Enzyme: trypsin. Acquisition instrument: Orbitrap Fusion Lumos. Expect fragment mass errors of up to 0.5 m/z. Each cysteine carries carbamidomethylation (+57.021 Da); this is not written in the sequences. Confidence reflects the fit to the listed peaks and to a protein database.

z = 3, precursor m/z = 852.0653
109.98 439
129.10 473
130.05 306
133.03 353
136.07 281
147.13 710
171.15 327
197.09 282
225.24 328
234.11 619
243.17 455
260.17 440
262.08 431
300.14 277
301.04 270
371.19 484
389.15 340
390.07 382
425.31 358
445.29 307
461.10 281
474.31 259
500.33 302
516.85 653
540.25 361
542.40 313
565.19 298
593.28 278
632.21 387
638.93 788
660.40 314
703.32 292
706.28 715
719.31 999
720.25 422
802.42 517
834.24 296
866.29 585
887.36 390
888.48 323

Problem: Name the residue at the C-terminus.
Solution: Lysine [K].

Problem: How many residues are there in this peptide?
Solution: The peptide has 22 residues.

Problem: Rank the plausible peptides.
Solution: CTQALYHSSIDALEVM(+15.99)SDQELK, probability 99%

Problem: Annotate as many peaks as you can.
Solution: [(109.98, "imm. H"), (133.03, "a1"), (136.07, "imm. Y"), (147.13, "y1"), (234.11, "a2"), (260.17, "y2"), (262.08, "b2"), (389.15, "y3"), (390.07, "b3"), (461.10, "b4"), (632.21, "y5"), (638.93, "b11++"), (719.31, "y6"), (720.25, "y6 M+1"), (866.29, "y7")]

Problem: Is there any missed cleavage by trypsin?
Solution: Zero.

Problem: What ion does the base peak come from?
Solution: m/z 719.31 is assigned as y6, that is, the last 6 residues (SDQELK), charge 1+.

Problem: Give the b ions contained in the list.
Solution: b2, b3, b4 and b11.